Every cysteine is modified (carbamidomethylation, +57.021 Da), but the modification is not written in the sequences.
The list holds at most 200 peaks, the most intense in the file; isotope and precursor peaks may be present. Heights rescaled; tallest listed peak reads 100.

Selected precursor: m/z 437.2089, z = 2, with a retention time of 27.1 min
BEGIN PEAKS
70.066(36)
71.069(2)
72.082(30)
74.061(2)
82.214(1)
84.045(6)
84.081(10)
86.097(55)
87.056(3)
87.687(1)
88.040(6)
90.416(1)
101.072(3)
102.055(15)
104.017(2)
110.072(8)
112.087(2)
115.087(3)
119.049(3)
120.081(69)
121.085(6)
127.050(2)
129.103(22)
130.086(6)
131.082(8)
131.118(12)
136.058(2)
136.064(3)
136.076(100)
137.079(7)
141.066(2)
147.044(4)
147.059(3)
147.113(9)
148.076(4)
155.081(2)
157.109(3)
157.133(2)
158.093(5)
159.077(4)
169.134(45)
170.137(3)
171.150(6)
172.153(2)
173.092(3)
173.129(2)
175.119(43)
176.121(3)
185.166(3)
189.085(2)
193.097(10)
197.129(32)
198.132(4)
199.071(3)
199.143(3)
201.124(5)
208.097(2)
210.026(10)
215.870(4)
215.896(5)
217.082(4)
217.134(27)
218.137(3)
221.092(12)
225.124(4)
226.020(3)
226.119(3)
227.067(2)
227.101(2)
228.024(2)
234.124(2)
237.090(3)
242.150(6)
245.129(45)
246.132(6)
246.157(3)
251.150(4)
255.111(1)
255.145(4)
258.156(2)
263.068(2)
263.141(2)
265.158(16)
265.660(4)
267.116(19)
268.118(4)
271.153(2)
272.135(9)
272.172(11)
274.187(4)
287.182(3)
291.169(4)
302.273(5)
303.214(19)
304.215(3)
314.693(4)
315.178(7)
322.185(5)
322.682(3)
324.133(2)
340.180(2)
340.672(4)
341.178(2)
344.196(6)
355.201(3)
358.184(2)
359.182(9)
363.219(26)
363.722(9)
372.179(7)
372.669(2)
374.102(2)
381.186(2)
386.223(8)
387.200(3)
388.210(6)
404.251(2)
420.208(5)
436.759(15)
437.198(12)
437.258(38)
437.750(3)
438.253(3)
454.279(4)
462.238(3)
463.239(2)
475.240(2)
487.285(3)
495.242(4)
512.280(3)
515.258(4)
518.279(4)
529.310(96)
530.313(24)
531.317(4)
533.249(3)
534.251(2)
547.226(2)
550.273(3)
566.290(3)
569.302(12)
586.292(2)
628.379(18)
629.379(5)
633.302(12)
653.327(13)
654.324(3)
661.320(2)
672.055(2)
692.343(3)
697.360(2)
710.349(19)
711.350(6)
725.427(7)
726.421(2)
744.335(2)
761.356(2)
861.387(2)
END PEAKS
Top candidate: YGSEYVR, probability 0.95
Formula: C39H56N10O13
Monoisotopic mass: 872.4028 Da
Error: +0.5 ppm
Share of listed intensity explained: 21%
Bonds covered: 5 of 6
Protein's organism: Ectocarpus siliculosus
Precursor neutral mass: 872.403 Da
Explained peaks: 136.08: imm Y, 175.12: y1, 72.08: imm V, 710.35: y6, 102.06: imm E, 653.33: y5, 221.09: b2, 193.10: a2, 137.08: imm Y 13C, 711.35: y6 13C, 84.05: imm E-H2O, 158.09: y1-NH3, 274.19: y2, 566.29: y4, 157.11: y1-H2O, 692.34: y6-H2O, 176.12: y1 13C, 112.09: imm R-NH3
Likely also present: FPVPEKR, 2+, precursor 436.75. Ions: 245.13: b2, 303.21: y2, 344.20: b3, 529.31: y4, 628.38: y5, 725.43: y6

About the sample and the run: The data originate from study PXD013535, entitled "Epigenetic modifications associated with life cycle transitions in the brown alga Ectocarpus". The sample material stems from Ectocarpus siliculosus. Experimental condition: strain: Ec32; material: histones from isolated nuclei; extract: acid-extracted histones, SDS-PAGE gel band, protease digest. Enzymatic digestion was performed using trypsin. Note that the data were acquired on Q Exactive HF-X with HCD fragmentation.